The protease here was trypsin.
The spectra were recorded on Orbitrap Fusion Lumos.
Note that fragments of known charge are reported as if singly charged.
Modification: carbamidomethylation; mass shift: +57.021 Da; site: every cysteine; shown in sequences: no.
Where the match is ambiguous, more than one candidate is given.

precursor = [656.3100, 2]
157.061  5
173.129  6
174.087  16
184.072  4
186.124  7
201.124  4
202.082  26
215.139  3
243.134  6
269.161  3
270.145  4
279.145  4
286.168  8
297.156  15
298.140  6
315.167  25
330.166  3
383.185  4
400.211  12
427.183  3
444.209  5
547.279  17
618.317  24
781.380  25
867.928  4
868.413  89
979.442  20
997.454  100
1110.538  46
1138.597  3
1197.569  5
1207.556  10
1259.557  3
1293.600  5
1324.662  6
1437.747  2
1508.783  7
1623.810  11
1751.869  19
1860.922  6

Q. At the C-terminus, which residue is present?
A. It is lysine (K).

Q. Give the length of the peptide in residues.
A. It contains 11 residues.

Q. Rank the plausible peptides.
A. NSLESYAFNMK(+8) (99%)

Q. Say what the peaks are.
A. 173.129 internal SL-CO | 174.087 a2 | 184.072 b2-H2O | 201.124 internal SL | 202.082 b2 | 215.139 internal LE-CO | 243.134 internal LE | 286.168 y2 | 297.156 b3-H2O | 298.140 b3-NH3 | 315.167 b3 | 330.166 internal SLE | 383.185 y3-NH3 | 400.211 y3 | 427.183 b4-NH3 | 444.209 b4 | 547.279 y4 | 618.317 y5 | 781.380 y6 | 868.413 y7 | 979.442 y8-H2O | 997.454 y8 | 1110.538 y9 | 1197.569 y10

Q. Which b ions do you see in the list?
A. b2, b3 and b4.